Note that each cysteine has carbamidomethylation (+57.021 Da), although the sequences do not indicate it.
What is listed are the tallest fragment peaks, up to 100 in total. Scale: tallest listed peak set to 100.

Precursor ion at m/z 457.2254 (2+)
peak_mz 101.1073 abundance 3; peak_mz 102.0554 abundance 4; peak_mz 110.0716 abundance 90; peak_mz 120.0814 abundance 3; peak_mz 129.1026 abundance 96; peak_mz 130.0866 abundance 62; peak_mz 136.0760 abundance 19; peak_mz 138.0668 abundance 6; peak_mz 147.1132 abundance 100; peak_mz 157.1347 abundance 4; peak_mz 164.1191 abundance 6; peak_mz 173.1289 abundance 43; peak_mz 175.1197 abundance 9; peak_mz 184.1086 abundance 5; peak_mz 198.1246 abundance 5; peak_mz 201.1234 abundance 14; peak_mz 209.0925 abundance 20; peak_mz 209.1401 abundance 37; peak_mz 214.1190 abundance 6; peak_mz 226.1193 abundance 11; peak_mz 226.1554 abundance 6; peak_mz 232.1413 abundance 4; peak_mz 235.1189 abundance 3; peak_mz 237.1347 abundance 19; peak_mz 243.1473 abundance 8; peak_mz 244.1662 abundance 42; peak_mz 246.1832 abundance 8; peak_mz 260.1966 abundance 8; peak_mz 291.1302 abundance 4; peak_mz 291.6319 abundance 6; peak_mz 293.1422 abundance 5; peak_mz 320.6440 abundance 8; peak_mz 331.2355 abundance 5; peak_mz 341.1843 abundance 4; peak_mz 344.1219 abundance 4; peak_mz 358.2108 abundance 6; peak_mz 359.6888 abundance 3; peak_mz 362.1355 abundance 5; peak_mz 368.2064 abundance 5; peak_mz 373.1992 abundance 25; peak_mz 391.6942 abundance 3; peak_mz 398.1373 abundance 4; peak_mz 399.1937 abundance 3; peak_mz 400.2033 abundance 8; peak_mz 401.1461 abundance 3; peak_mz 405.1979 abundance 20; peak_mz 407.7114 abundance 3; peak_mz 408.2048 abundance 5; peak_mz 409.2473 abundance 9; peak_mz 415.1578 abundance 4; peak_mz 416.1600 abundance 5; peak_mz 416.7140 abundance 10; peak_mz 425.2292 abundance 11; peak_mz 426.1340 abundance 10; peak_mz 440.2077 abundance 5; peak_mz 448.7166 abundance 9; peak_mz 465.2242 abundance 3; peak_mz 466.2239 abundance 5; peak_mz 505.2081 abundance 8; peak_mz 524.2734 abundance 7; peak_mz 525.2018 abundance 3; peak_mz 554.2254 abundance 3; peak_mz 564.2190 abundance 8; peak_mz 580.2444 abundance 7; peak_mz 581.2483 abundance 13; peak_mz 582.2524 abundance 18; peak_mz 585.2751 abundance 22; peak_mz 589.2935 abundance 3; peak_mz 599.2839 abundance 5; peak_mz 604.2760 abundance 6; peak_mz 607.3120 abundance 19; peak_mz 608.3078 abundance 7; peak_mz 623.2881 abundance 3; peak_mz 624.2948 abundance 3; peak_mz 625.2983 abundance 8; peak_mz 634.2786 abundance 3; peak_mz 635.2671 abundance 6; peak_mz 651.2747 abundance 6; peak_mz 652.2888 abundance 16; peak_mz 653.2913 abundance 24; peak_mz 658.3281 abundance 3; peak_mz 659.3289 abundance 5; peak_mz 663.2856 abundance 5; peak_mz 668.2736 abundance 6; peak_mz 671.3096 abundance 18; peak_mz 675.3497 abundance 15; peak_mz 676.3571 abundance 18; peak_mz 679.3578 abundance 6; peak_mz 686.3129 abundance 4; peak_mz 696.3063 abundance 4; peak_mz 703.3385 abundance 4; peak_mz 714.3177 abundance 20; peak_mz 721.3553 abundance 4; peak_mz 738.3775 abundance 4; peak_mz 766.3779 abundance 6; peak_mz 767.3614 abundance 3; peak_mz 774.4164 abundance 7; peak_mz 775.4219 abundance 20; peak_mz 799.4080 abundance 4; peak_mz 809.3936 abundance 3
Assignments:
- 147.1132: y1 +K
- 246.1832: y2 +V
- 409.2473: y3 +Y
- 524.2734: y4 +D
- 671.3096: y5 +M[Oxidation]
- 799.4080: y6 +K
- 400.2033: y6 2+
- 243.1473: b2 +NK
- 505.2081: b4 +M[Oxidation]D
- 668.2736: b5 +Y
- 129.1026: y1-H2O
- 130.0866: y1-NH3
- 607.3120: y5-CH4SO
- 653.2913: y5-H2O
- 368.2064: y6-CH4SO 2+
- 391.6942: y6-NH3 2+
- 226.1193: b2-NH3
- 604.2760: b5-CH4SO
- 425.2292: prec-CH4SO 2+
- 448.7166: prec-NH3 2+
- 426.1340: internal M[Oxidation]DY
- 525.2018: internal M[Oxidation]DYV
- 101.1073: Imm-K
- 136.0760: Imm-Y
Putative peptide: NKM[Oxidation]DYVK
Match probability: 99%
Also possible: none
Formula: C39H64N10O13S
Monoisotopic mass: 912.4375 Da
Bonds covered: 6 of 6
Precursor neutral mass: 912.436 Da
Residues the ladder does not order: none

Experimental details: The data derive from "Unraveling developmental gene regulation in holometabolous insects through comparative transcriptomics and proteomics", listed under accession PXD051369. The specimen is from Bombyx mori. Enzyme used for proteolysis: trypsin. Fragmentation by HCD; spectra measured on Orbitrap Exploris 480.